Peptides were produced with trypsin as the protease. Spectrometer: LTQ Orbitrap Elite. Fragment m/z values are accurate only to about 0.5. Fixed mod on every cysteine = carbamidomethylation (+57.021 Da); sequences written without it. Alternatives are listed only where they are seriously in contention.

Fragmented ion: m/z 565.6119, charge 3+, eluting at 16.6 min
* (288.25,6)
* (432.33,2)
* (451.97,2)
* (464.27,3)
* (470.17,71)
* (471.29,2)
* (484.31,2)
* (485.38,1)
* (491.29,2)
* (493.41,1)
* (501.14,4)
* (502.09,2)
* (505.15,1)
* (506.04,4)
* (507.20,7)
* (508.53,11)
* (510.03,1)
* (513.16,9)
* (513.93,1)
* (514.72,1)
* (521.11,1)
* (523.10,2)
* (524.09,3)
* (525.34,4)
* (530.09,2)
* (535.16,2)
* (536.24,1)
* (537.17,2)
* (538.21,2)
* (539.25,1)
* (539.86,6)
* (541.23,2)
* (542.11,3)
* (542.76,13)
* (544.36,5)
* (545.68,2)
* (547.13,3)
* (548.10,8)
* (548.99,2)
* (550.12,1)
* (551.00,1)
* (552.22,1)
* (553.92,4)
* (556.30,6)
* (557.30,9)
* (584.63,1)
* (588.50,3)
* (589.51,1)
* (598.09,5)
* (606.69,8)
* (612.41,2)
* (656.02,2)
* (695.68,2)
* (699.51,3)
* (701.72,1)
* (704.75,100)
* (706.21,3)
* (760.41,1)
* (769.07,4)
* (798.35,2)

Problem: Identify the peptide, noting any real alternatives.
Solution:
  TGEPVQGTQAHSQQAR: 0.99

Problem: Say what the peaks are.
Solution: b3+ at 288.25, y13+++ at 470.17, y14+++ at 513.16, y10++ at 542.76, b11++ at 553.92, b6+ at 612.41, y12++ at 656.02, y13++ at 704.75, y14++ at 769.07

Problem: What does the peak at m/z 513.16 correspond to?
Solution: It is y14+++ at m/z 513.16: the last 14 residues (EPVQGTQAHSQQAR), charge 3+.

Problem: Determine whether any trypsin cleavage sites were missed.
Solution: Zero.